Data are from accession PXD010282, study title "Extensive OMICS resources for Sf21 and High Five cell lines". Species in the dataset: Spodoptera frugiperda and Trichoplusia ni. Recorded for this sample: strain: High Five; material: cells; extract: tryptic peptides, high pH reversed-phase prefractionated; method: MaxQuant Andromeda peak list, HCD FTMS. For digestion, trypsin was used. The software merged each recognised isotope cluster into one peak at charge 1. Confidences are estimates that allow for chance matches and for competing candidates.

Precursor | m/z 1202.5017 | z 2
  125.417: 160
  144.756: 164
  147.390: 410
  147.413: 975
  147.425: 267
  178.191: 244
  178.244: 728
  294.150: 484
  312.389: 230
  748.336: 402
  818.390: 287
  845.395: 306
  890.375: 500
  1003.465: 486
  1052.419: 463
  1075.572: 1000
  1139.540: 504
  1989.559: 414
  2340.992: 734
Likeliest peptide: [Gln->pyro-Glu]-QVAENNHNLGIDC[Carbamidomethyl]MGTGSNDM[Oxidation]K
P(correct): 0.60
Assignments:
| m/z | ion |
|---|---|
| 294.150 | y2 |
| 890.375 | b8 |
| 1003.465 | b9 |
| 1052.419 | y10-CH4SO |